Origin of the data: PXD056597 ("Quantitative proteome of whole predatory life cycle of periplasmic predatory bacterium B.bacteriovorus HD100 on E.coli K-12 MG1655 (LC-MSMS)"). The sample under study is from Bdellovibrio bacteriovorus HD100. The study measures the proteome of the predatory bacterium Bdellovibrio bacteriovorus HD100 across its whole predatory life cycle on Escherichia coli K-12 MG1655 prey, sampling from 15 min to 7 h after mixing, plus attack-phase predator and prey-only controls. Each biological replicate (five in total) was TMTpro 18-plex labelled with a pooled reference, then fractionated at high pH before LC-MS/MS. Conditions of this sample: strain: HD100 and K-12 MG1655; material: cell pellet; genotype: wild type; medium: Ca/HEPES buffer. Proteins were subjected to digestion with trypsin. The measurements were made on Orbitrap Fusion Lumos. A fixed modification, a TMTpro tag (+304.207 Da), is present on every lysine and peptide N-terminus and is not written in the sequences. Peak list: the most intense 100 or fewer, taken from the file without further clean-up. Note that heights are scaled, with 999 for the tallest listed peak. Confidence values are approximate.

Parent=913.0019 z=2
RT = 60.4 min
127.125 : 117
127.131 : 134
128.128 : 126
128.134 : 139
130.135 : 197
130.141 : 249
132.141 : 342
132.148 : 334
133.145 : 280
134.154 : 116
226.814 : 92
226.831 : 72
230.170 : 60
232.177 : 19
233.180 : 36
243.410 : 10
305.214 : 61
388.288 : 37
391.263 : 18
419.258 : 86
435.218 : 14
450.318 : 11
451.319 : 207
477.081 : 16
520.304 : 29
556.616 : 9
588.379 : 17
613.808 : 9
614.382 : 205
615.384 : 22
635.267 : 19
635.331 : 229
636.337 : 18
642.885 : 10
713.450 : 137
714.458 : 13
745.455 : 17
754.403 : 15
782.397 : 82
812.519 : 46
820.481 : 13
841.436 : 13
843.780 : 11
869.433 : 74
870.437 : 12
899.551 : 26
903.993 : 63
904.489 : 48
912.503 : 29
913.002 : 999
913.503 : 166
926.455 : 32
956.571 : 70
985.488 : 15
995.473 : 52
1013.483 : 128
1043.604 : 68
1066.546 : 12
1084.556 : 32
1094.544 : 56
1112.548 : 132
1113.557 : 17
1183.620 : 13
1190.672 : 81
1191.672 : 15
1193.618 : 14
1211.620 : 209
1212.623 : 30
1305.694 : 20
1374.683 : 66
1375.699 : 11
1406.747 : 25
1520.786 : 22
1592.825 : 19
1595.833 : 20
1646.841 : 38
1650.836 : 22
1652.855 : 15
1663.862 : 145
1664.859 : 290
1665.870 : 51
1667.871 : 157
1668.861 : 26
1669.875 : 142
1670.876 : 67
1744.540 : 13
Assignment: NTDFSGSVVYK (prob. 0.99)
Formula: C70[13C]14H131N15[15N]4O25 | Monoisotopic mass: 1823.9915 Da | Precursor error: -1.2 ppm | Bonds covered: 10 of 10 | Protein: FecR protein domain-containing protein (Bd3031, Q6MIW4) | Organism: Bdellovibrio bacteriovorus | Residues whose order the peaks leave open: none
Ions assigned: y1 451.32; y2 614.38; y3 713.45; y4 812.52; y5 899.55; y6 956.57; y7 1043.60; y8 1190.67; y9 1305.69; y10 1406.75; b1 419.26; b2 520.30; b3 635.33; b4 782.40; b5 869.43; b6 926.46; b7 1013.48; b8 1112.55; b9 1211.62; b10 1374.68; b7-H2O 995.47; b8-H2O 1094.54; b9-H2O 1193.62; a1 391.26; a4 754.40; a5 841.44; a7 985.49; a8 1084.56; a9 1183.62; precursor-H2O++ 903.99; precursor++ 913.00; whole tag 305.21; reporter 127.13; reporter 127.13; reporter 128.13; reporter 128.13; reporter 130.14; reporter 130.14; reporter 132.14; reporter 132.15; reporter 133.15; reporter 134.15; y2 iso1 615.38; b3 iso1 636.34; y3 iso1 714.46; b5 iso1 870.44; precursor-H2O++ iso1 904.49; precursor++ iso1 913.50; b8 iso1 1113.56; y8 iso1 1191.67; b9 iso1 1212.62; b10 iso1 1375.70